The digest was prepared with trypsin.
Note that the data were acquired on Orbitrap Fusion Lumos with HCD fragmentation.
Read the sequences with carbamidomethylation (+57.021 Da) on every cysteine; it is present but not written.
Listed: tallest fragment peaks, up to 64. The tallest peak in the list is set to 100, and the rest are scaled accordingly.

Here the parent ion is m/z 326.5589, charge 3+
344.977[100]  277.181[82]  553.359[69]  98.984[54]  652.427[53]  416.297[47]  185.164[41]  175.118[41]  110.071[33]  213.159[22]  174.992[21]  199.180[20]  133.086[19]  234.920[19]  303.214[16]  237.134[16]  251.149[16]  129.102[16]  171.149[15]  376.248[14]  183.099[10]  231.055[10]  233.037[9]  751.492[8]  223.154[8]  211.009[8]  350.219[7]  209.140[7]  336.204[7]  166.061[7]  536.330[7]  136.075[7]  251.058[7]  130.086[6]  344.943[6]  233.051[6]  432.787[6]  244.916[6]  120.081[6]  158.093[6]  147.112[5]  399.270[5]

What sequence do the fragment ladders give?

The 3+ precursor ion, m/z 326.5589, has neutral mass 976.655 Da.

From the C-terminus, the y series, with water plus one proton (19.018) as its origin:
y1 175.118: +156.100 = R
y2 303.214: +128.096 = K
y3 416.297: +113.083 = L/I
y4 553.359: +137.062 = H
y5 652.427: +99.068 = V
y6 751.492: +99.065 = V
The last y ion falls 226.17 short of MH+, which corresponds to possibly L/I + L/I

That gives [226.17 Da]VVHLKR; these steps do not settle the rest. L is written for L/I.

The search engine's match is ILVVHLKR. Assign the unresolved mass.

- IL: calculated 226.168, observed 226.17
Whole peptide: calculated 976.655 Da, measured 976.655.

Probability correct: 99%
Peaks accounted for:
m/z 175.118: y1
m/z 303.214: y2
m/z 416.297: y3
m/z 553.359: y4
m/z 277.181: y4 2+
m/z 652.427: y5
m/z 751.492: y6
m/z 376.248: y6 2+
m/z 432.787: y7 2+
m/z 158.093: y1-NH3
m/z 399.270: y3-NH3
m/z 536.330: y4-NH3
m/z 199.180: a2
m/z 185.164: internal LV-CO
m/z 209.140: internal VH-CO
m/z 213.159: internal LV
m/z 223.154: internal HL-CO
m/z 237.134: internal VH
m/z 251.149: internal HL
m/z 336.204: internal VVH
m/z 350.219: internal VHL
m/z 110.071: imm H